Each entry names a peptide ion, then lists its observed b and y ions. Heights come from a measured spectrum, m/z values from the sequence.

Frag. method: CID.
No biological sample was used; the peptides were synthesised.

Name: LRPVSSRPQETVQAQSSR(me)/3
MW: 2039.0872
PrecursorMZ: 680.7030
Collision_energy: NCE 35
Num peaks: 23
270.192 6 b2
398.743 3 b7(2+)
491.257 1 y4
510.259 1 y9(2+)
562.294 6 y5
575.820 4 b10(2+)
622.815 2 y11(2+)
626.344 1 b11(2+)
640.378 1 b6
690.353 3 y6
739.907 3 b13(2+)
744.382 1 y13(2+)
775.426 3 b14(2+)
787.898 6 y14(2+)
789.421 2 y7
837.432 2 y15(2+)
839.455 5 b15(2+)
882.971 2 b16(2+)
885.958 100 y16(2+)
890.469 4 y8
926.487 4 b17(2+)
1019.512 1 y9
1244.623 3 y11

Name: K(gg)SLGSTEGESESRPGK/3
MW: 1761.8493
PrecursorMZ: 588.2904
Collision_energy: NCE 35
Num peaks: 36
204.134 2 y2
272.664 11 y5(2+)
294.161 1 b5(2+)
301.187 23 y3
330.177 14 b2
337.185 2 y6(2+)
344.685 1 b6(2+)
380.701 31 y7(2+)
409.206 1 b7(2+)
437.717 2 b8(2+)
443.261 20 b3
445.222 4 y8(2+)
457.288 8 y4
473.733 41 y9(2+)
500.283 6 b4
502.238 5 b9(2+)
538.254 12 y10(2+)
544.320 71 y5
545.754 15 b10(2+)
632.294 18 y12(2+)
653.792 3 b12(2+)
660.805 100 y13(2+)
673.363 22 y6
688.362 6 b6
717.347 100 y14(2+)
731.842 37 b13(2+)
760.395 89 y7
808.879 8 b15(2+)
817.405 26 b7
874.427 10 b8
889.437 6 y8
946.459 15 y9
1003.469 9 b9
1075.501 2 y10
1090.501 1 b10
1219.544 2 b11

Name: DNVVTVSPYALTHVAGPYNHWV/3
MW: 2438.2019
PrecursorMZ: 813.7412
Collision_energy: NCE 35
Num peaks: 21
230.077 1 b2
329.146 11 b3
428.214 7 b4
529.262 3 b5
628.330 2 b6
640.812 2 y11(2+)
697.354 5 y12(2+)
699.357 3 b13(2+)
715.362 2 b7
732.873 2 y13(2+)
748.891 2 b14(2+)
784.409 2 b15(2+)
862.931 12 y15(2+)
872.405 2 y7
906.447 53 y16(2+)
943.442 1 y8
955.981 29 y17(2+)
1006.505 100 y18(2+)
1056.039 93 y19(2+)
1105.573 11 y20(2+)
1162.595 3 y21(2+)

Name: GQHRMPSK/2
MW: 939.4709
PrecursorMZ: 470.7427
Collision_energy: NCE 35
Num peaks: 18
147.113 3 y1
186.087 5 b2
234.145 9 y2
240.127 2 b4(2+)
305.648 13 b5(2+)
323.146 6 b3
331.198 19 y3
354.174 9 b6(2+)
378.203 56 y6(2+)
397.690 23 b7(2+)
442.232 15 y7(2+)
462.238 100 y4
479.247 12 b4
610.288 36 b5
618.339 18 y5
707.341 3 b6
755.398 24 y6
794.373 12 b7

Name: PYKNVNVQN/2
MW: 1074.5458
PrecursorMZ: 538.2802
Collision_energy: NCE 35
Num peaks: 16
261.123 45 b2
358.690 3 b6(2+)
360.188 12 y3
389.218 16 b3
408.222 9 y7(2+)
472.253 78 b8(2+)
474.231 26 y4
489.754 3 y8(2+)
503.261 8 b4
573.299 6 y5
602.330 39 b5
687.342 9 y6
716.373 26 b6
815.441 100 b7
943.500 18 b8
978.500 8 y8

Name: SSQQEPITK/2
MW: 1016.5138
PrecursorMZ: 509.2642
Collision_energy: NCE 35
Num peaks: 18
147.113 3 y1
175.071 5 b2
229.652 3 y4(2+)
248.160 14 y2
303.130 8 b3
358.203 2 y6(2+)
361.245 3 y3
422.232 100 y7(2+)
431.188 22 b4
458.297 80 y4
465.748 18 y8(2+)
560.231 42 b5
587.340 42 y5
657.284 2 b6
715.398 58 y6
770.368 14 b7
843.457 11 y7
871.416 20 b8

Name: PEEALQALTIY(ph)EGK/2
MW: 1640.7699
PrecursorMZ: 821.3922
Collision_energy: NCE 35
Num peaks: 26
333.177 4 y3
356.145 19 b3
427.182 22 b4
487.733 1 y8(2+)
540.266 21 b5
576.207 78 y4
608.305 3 y10(2+)
643.823 4 y11(2+)
668.325 34 b6
689.291 36 y5
708.345 3 y12(2+)
739.362 32 b7
772.866 18 y13(2+)
790.338 100 y6
852.446 25 b8
903.422 53 y7
953.494 14 b9
974.459 84 y8
1066.578 8 b10
1102.518 7 y9
1215.602 28 y10
1286.639 18 y11
1309.608 6 b11
1415.682 11 y12
1438.650 7 b12
1495.672 2 b13

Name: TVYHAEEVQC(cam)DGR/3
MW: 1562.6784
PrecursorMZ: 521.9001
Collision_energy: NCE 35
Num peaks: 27
174.087 2 y3(2+)
201.123 15 b2
232.140 9 y2
254.103 6 y4(2+)
318.132 23 y5(2+)
347.167 14 y3
351.166 3 b6(2+)
367.666 16 y6(2+)
415.688 11 b7(2+)
432.187 3 y7(2+)
465.222 33 b8(2+)
496.709 2 y8(2+)
501.246 8 b4
507.198 76 y4
529.251 14 b9(2+)
572.283 1 b5
600.757 3 y10(2+)
609.266 12 b10(2+)
635.257 57 y5
666.780 5 b11(2+)
682.288 100 y11(2+)
701.325 7 b6
731.823 2 y12(2+)
734.325 4 y6
830.368 37 b7
929.436 17 b8
1057.495 3 b9

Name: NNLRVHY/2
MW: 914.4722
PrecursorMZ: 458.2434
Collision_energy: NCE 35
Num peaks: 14
182.081 21 y1
229.093 10 b2
319.140 15 y2
342.177 6 b3
344.200 1 y5(2+)
367.706 100 b6(2+)
401.222 11 y6(2+)
418.208 6 y3
498.278 9 b4
574.310 17 y4
597.347 30 b5
687.394 21 y5
734.406 43 b6
801.437 2 y6

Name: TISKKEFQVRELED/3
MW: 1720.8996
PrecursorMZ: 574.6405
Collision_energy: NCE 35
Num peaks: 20
215.139 7 b2
263.087 1 y2
344.205 1 b6(2+)
481.769 2 b8(2+)
518.259 2 y8(2+)
558.361 2 b5
609.354 3 b10(2+)
646.828 5 y10(2+)
661.315 6 y5
673.875 4 b11(2+)
687.404 17 b6
710.875 3 y11(2+)
730.417 25 b12(2+)
754.391 100 y12(2+)
760.384 7 y6
794.938 72 b13(2+)
810.933 2 y13(2+)
888.442 3 y7
1035.510 2 y8
1164.553 1 y9